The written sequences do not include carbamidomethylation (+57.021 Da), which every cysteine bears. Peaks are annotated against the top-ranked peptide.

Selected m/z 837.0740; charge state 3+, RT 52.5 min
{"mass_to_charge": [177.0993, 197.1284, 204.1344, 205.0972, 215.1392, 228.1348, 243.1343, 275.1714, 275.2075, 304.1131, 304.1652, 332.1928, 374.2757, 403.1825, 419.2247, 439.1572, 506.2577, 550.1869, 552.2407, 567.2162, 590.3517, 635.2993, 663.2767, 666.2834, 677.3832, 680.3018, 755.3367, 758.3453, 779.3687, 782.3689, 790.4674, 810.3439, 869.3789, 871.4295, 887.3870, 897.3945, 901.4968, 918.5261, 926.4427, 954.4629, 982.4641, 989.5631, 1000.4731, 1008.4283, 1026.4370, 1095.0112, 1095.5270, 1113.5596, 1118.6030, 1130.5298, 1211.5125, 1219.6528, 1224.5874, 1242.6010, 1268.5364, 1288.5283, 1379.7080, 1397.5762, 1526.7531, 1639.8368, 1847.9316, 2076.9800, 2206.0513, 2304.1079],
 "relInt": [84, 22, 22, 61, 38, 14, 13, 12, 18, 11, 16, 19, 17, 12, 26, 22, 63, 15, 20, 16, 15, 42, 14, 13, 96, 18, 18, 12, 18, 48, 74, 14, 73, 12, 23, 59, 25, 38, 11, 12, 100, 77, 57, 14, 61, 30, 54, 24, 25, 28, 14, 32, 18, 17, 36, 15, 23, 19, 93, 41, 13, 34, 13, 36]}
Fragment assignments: 275.2075 y2, 374.2757 y3, 590.3517 y5, 677.3832 y6, 790.4674 y7, 918.5261 y8, 989.5631 y9, 1118.6030 y10, 1219.6528 y11, 1526.7531 y13, 1639.8368 y14, 1847.9316 y16, 2206.0513 y19, 205.0972 b2, 304.1652 b3, 1130.5298 b10, 901.4968 y8-NH3, 1095.0112 y19-NH3++, 228.1348 VQ internal, 304.1131 SSE internal, 403.1825 SSEV internal, 439.1572 DDAH internal
Peptide: GFVQDDAHIFCTEAQISSEVKK, probability 99%
Formula: C109H169N29O37S
Calculated mass: 2508.1955 Da
Matched intensity: 38%
Bonds covered: 15 of 21
From protein: Threonine--tRNA ligase (thrS, A0A0B7GZ01)
Precursor neutral mass: 2508.200 Da

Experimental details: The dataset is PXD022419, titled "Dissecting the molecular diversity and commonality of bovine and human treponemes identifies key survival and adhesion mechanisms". Experimental condition: organism: Treponema phagedenis; material: cell pellet. The proteins were cleaved with trypsin. Spectrometer: Q Exactive.